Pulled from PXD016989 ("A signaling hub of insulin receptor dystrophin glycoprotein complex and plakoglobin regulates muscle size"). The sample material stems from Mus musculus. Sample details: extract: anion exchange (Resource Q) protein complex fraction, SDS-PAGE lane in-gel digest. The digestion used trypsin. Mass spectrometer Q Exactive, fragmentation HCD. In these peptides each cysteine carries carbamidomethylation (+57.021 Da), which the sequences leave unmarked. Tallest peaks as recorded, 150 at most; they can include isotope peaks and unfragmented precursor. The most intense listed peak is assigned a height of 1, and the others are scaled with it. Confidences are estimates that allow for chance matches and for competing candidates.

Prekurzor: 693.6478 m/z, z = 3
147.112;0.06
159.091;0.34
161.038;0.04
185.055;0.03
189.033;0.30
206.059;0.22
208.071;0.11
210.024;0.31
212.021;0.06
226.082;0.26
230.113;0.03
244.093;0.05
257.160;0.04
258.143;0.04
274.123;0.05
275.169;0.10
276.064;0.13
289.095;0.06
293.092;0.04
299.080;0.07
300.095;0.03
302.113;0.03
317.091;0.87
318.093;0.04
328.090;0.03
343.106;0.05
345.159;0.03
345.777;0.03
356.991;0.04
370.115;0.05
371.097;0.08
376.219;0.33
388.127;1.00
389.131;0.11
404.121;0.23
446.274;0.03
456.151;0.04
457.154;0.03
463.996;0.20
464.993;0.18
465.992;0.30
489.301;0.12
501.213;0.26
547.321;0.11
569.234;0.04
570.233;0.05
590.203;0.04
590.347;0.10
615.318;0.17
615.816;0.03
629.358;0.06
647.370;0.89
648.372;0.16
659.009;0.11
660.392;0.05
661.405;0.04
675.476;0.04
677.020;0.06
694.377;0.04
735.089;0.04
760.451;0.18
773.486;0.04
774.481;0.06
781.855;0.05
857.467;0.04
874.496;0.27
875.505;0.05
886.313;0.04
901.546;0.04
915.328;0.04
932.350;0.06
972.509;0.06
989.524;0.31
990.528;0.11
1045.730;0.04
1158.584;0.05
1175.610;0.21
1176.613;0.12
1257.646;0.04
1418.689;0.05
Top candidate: [+27.9949]-CQAICDQWDNLGTLTQK - 0.90
Mods: formylation on the N-terminus
Chemical formula: C86H135N25O31S2
Error: +0.9 ppm
Bond coverage: 15 of 16
Measured neutral mass: 2077.922 Da
Order not shown by the fragments: D6-Q7
Peak assignments:
  388.127 b3
  647.370 y6
  317.091 b2
  159.091 imm. W
  376.219 y3
  989.524 y9
  189.033 b1
  874.496 y8
  501.213 b4
  404.121 int. CDQ
  1175.610 y10
  760.451 y7
  648.372 y6 isotope
  276.064 int. CD
  489.301 y4
  1176.613 y10 isotope
  389.131 b3 isotope
  990.528 y9 isotope
  275.169 y2
  590.347 y5
  371.097 b3-17
  299.080 b2-18
  629.358 y6-18
  147.112 y1
  289.095 a2
  1158.584 y10-17
  244.093 int. DQ
  875.505 y8 isotope
  1418.689 y12
  274.123 int. IC
  370.115 b3-18
  318.093 b2 isotope
  258.143 y2-17
  590.203 int. CDQW
  257.160 y2-18
  857.467 y8-17
  886.313 b7-18
  161.038 a1
  302.113 int. WD
  345.159 int. AIC
  230.113 int. TQ